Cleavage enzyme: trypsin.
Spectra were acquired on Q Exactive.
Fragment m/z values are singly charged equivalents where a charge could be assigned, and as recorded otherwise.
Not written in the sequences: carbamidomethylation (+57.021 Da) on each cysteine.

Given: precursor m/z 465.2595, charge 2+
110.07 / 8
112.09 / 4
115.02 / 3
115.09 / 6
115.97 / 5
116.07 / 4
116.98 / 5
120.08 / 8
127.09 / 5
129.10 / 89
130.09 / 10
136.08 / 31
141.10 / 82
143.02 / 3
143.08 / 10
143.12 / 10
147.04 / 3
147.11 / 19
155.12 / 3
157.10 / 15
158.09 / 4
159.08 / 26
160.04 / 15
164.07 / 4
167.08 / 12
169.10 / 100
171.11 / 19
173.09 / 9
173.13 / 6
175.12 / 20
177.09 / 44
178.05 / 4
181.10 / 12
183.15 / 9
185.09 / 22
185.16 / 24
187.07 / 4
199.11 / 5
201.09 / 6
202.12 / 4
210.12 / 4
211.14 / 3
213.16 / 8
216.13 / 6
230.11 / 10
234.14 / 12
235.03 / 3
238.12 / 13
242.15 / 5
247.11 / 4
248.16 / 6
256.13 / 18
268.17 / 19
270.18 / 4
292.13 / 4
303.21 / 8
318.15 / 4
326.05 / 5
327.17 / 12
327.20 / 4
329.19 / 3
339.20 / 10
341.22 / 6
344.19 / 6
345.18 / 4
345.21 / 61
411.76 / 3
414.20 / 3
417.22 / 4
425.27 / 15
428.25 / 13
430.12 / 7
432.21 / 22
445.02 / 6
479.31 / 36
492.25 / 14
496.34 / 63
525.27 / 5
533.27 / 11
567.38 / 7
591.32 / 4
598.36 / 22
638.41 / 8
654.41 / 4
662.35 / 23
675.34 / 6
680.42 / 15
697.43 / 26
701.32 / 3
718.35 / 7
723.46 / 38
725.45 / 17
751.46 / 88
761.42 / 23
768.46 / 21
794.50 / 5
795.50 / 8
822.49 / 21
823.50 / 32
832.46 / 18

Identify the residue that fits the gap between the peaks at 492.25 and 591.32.
The gap is 99.07, which matches valine (V), residue mass 99.07.

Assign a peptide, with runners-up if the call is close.
PAVAVM[+15.9949]PTK, near certain

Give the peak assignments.
b2 at 169.10, y1-H2O at 129.10, a2 at 141.10, y3 at 345.21, y7-CH4SO at 697.43, y7 at 761.42, y6 at 662.35, y6-CH4SO at 598.36, y8-CH4SO at 768.46, y1 at 147.11, b3 at 268.17, y8 at 832.46, y4 at 492.25, y4-NH3++ at 238.12, y4-CH4SO at 428.25, y1-NH3 at 130.09, b4 at 339.20, y2 at 248.16, int(AVAV) at 341.22, int(AVA) at 242.15, int(AVM[+15.9949]) at 318.15, y3-H2O at 327.20, y5 at 591.32, int(VAV) at 270.18, int(VAVM[+15.9949]) at 417.22